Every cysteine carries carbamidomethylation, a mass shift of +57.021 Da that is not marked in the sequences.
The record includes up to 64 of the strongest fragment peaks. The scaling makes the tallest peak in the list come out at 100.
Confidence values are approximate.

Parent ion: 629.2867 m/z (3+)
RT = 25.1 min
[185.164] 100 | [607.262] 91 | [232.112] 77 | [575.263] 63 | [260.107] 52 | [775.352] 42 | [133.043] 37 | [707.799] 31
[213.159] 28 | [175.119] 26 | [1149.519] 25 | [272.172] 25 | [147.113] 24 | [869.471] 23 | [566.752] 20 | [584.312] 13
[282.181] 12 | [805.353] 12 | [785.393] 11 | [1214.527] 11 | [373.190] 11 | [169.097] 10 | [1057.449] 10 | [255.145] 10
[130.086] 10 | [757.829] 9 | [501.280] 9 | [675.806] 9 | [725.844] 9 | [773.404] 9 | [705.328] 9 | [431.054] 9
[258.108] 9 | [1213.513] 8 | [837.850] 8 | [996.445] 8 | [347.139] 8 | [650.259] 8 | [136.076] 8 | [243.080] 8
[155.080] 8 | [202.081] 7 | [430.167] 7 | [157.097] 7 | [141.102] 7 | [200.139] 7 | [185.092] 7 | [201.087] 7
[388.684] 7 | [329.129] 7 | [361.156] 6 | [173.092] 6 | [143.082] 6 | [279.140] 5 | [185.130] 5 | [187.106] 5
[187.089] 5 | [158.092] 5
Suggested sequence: IVCVSNPGCNHM[Oxidation]QTPR
How sure: 0.90
Chemical formula: C75H124N26O25S3; Monoisotopic mass: 1884.8393 Da; Intensity explained: 50%; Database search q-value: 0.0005; Organism: Phaeocystis antarctica; Measured neutral mass: 1884.838 Da; Order not fixed by the main ion series: I1-V2, S5-N6, P7-M12, Q13-T14
Ions assigned: Imm-C(cam) 133.043 | y1-NH3 158.092 | y1 175.119 | a2 185.164 | b2 213.159 | y2-NH3 255.145 | y2 272.172 | int CVS-H2O 329.129 | int CVS 347.139 | b3 373.190 | y4 501.280 | y10-CH4SO^2 575.263 | y5-CH4SO 584.312 | y10^2 607.262 | y12^2 707.799 | y10-CH4SO 1149.519 | y10 1213.513 | y10+i 1214.527

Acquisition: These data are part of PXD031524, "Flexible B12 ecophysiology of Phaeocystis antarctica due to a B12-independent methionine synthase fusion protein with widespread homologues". Source organism: Phaeocystis antarctica. Proteolysis was carried out with trypsin. Measurements were performed with Q Exactive as the instrument.